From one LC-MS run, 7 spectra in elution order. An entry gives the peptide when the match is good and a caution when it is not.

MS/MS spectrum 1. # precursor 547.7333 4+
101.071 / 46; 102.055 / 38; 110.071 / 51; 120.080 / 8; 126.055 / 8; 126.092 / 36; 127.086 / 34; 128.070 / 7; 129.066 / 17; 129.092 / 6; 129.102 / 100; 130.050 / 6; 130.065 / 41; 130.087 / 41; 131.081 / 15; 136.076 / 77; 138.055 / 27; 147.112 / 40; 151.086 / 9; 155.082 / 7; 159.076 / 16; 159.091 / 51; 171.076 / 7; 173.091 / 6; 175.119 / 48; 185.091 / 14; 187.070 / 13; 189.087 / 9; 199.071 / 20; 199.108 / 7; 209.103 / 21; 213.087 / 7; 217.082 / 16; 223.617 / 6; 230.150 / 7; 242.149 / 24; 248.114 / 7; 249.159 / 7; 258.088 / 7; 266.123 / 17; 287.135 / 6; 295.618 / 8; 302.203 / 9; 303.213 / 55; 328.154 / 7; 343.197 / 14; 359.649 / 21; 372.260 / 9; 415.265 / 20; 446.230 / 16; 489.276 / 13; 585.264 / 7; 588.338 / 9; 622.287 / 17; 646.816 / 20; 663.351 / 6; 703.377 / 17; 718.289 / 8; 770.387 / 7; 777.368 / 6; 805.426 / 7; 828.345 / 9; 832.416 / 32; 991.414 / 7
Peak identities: 129.102 y1-H2O | 136.076 Y immonium | 159.091 W immonium | 110.071 H immonium | 101.071 a2 | 130.087 y1-NH3 | 147.112 y1 | 102.055 E immonium | 359.649 b7²⁺ | 129.066 b2 | 266.123 b3 | 718.289 b7 | 230.150 y2-CH4SO | 248.114 b3-H2O | 585.264 internal-PTRDD
Ranking:
* GAHAHEDYPTRDDENWM(+15.99)K (prob. 60%)
* other (prob. 40%)

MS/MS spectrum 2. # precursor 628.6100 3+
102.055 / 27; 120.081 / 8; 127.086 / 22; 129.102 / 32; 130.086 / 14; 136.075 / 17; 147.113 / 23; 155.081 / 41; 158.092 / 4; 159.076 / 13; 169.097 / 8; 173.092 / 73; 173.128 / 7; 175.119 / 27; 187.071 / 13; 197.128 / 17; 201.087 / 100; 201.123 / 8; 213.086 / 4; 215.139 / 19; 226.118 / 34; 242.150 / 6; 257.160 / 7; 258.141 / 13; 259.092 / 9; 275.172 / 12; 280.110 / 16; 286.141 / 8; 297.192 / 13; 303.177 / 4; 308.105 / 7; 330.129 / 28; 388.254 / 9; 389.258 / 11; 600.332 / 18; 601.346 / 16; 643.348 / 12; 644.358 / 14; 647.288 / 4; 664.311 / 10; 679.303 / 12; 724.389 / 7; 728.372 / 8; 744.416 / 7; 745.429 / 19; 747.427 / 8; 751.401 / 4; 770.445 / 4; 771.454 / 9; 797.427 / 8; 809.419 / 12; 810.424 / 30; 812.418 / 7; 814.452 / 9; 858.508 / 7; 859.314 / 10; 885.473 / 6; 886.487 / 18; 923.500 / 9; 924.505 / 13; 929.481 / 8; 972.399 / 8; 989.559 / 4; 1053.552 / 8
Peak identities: 175.119 y1 | 280.110 a2 | 664.311 b5 | 120.081 F immonium | 728.372 y6-CH4SO | 308.105 b2 | 303.177 y2 | 647.288 b5-NH3 | 158.092 y1-NH3
Ranking:
* C(+57.02)FLKDPDDTQDM(+15.99)VQR (prob. 90%)
Modified residues: carbamidomethylation on C1 and oxidation on M12; Chemical formula: C77H122N22O29S2

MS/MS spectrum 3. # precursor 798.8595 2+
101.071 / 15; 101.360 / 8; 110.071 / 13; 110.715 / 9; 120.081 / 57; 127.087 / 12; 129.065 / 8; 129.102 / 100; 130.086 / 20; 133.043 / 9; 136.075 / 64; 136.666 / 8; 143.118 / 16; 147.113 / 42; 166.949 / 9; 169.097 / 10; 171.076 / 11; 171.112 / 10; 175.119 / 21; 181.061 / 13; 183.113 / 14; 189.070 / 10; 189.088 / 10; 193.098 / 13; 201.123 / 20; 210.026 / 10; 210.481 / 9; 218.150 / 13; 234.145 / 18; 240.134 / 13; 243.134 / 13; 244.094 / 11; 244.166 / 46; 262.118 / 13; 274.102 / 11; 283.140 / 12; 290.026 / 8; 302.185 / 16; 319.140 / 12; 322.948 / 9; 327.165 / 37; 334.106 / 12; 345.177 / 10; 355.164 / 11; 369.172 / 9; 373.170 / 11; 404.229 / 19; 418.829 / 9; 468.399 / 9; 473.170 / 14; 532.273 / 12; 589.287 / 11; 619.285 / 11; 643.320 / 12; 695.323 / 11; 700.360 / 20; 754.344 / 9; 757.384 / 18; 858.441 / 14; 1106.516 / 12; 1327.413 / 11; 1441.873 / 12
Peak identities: 129.102 y1-H2O | 120.081 F immonium | 147.113 y1 | 327.165 internal-TGPA | 201.123 y2-NH3 | 130.086 y1-NH3 | 700.360 y7 | 757.384 y8 | 240.134 internal-PAA | 218.150 y2 | 262.118 b3 | 319.140 b4 | 532.273 y5 | 133.043 C(cam) immonium
Ranking:
* GGFGLC(+57.02)M(+15.99)TGPAAENAK (prob. 99%)
Modified residues: carbamidomethylation on C6 and oxidation on M7; Chemical formula: C66H105N19O23S2

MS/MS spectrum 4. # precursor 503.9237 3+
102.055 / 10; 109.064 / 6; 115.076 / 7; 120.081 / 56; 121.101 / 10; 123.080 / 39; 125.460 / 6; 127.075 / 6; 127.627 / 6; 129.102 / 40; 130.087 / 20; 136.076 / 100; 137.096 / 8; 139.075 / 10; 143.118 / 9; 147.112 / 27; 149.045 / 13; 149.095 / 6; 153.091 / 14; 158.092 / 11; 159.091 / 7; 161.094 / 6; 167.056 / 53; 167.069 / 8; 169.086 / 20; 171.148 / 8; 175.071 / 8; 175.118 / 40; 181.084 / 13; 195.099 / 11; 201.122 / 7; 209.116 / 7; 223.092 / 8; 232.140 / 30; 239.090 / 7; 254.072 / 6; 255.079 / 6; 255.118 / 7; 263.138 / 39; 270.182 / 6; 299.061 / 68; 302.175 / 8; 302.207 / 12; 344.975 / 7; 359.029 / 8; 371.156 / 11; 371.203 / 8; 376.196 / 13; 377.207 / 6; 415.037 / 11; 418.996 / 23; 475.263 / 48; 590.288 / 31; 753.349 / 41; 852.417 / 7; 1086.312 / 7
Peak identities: 136.076 Y immonium | 475.263 y4 | 753.349 y6 | 175.118 y1 | 590.288 y5 | 376.196 y3 | 158.092 y1-NH3 | 371.156 b4-H2O | 175.071 a2 | 852.417 y7 | 270.182 internal-VAV
Ranking:
* DSSVAVVVYDVSNR (prob. 90%)
Modified residues: none; Chemical formula: C64H104N18O24

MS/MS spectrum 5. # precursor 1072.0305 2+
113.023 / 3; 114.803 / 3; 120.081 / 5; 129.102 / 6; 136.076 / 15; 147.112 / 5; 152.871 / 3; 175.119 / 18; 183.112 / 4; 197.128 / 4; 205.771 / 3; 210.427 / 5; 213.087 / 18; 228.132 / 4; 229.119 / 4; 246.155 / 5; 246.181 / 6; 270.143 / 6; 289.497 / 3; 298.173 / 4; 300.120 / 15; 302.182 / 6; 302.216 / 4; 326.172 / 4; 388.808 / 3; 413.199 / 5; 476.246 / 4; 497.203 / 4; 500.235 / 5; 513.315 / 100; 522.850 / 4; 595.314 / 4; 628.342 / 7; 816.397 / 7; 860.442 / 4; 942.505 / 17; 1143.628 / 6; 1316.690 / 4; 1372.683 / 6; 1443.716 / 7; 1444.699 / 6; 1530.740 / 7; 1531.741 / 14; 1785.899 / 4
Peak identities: 513.315 y5 | 213.087 internal-PD | 175.119 y1 | 942.505 y9 | 300.120 internal-SPD | 628.342 y6 | 1443.716 y14 | 1530.740 y15 | 270.143 b3-H2O | 1372.683 y13 | 246.155 y2 | 500.235 b5 | 326.172 internal-PDL | 595.314 b6-H2O | 183.112 b2-H2O | 229.119 internal-DL
Ranking:
* ISSPDLSADDSLSNLDPAVAR (prob. 90%)
Modified residues: none; Chemical formula: C89H147N25O36

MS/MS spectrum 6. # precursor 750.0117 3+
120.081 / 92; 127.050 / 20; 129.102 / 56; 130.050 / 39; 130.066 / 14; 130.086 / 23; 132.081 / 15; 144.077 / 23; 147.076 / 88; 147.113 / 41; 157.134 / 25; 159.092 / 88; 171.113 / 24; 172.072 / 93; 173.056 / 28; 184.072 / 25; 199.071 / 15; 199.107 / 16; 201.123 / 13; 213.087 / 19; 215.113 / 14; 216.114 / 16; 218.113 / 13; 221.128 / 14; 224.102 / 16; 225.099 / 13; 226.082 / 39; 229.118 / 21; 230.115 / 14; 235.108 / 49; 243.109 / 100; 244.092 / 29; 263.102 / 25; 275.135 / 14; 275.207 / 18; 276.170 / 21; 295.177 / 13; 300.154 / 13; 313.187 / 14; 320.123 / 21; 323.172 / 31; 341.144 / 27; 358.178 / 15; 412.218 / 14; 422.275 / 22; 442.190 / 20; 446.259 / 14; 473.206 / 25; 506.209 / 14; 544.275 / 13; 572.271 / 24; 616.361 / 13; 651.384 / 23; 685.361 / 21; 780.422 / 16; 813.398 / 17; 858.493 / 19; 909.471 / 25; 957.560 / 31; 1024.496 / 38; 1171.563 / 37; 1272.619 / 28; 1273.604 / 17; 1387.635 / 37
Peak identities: 243.109 b3 | 172.072 b2 | 120.081 F immonium | 159.092 W immonium | 129.102 y1-H2O | 235.108 internal-DF-CO | 147.113 y1 | 226.082 b3-NH3 | 1024.496 y8 | 1171.563 y9 | 1387.635 y11 | 1272.619 y10 | 909.471 y7 | 263.102 internal-DF | 144.077 a2 | 130.086 y1-NH3 | 651.384 y5 | 422.275 y3 | 320.123 internal-DFG | 229.118 internal-ID | 276.170 internal-FK | 275.207 y2 | 780.422 y6 | 230.115 internal-TQ | 215.113 a3 | 201.123 internal-ID-CO | 300.154 internal-AID | 225.099 b3-H2O
Ranking:
* NGAIDFGWDTFDEETQFKK (prob. 99%)
Modified residues: none; Chemical formula: C102H142N24O34
Another precursor seems to contribute: TPDQVVEIAVEAVK, 2+, precursor 749.41. Ions: 199.107 b2 | 442.190 b4 | 446.259 y4 | 616.361 y6 | 858.493 y8 | 957.560 y9

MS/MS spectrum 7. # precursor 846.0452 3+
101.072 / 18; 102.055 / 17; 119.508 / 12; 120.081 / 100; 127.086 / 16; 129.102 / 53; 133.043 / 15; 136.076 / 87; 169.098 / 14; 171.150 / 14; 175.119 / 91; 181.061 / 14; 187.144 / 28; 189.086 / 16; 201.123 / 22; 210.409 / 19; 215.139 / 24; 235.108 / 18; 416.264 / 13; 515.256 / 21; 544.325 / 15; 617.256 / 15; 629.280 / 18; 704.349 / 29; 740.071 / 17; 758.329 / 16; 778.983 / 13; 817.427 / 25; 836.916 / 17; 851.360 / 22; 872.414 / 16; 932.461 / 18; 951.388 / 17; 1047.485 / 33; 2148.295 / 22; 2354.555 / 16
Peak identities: 120.081 F immonium | 175.119 y1 | 1047.485 y8 | 704.349 y5 | 817.427 y6 | 101.072 Q immonium | 932.461 y7 | 102.055 a1 | 544.325 y4 | 133.043 C(cam) immonium | 416.264 y3
Ranking:
* ENDLSPDQGFGSEIDDLC(+57.02)QQIR (prob. 90%)
Modified residues: carbamidomethylation on C18; Chemical formula: C104H162N30O42S

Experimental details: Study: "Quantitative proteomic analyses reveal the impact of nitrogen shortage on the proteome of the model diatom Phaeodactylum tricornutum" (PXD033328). Origin (species): Phaeodactylum tricornutum. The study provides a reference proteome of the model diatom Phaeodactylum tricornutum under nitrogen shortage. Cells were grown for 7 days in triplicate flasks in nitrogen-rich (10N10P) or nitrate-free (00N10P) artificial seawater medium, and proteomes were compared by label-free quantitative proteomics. Sample details: strain: Pt1 CCMP2561; material: cells; time: 7 days. Protease used: trypsin. The measurements used Q Exactive HF as the mass spectrometer and HCD for fragmentation.